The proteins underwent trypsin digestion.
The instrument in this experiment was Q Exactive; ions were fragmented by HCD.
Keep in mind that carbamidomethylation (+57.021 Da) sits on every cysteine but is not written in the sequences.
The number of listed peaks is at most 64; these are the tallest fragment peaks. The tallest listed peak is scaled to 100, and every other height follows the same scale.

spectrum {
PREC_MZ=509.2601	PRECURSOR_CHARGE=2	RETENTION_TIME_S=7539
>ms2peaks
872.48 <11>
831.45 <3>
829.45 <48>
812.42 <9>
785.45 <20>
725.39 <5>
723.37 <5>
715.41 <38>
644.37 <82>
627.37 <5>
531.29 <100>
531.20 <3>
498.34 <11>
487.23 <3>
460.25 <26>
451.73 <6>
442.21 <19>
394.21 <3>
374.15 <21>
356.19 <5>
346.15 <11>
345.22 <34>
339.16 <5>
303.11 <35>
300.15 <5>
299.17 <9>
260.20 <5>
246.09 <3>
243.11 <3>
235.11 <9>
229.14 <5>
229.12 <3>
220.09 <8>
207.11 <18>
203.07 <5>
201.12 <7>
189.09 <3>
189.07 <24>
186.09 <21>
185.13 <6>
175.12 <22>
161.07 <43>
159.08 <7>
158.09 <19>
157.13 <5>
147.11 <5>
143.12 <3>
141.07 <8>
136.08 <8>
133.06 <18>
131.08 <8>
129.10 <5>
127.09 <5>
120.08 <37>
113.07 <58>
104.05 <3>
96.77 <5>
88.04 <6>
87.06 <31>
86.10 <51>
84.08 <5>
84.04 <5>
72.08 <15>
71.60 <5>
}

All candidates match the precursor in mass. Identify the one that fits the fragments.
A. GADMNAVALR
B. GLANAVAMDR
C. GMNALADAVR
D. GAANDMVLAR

It's C: GMNALADAVR. Matched b and y fragment ions: 1 for A, 2 for B, 11 for C and 1 for D.

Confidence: 0.99
Labelled peaks:
175.12 → y1 +R
345.22 → y3 +AV
460.25 → y4 +D
531.29 → y5 +A
644.37 → y6 +L
715.41 → y7 +A
829.45 → y8 +N
189.07 → b2 +GM
303.11 → b3 +N
374.15 → b4 +A
487.23 → b5 +L
158.09 → y1-NH3
812.42 → y8-NH3
161.07 → a2
346.15 → a4
157.13 → AL-CO internal
185.13 → AL internal
186.09 → NA internal
246.09 → MN internal
299.17 → NAL internal
300.15 → LAD internal
72.08 → imm(V)
86.10 → imm(L/I)
87.06 → imm(N)
88.04 → imm(D)
104.05 → imm(M)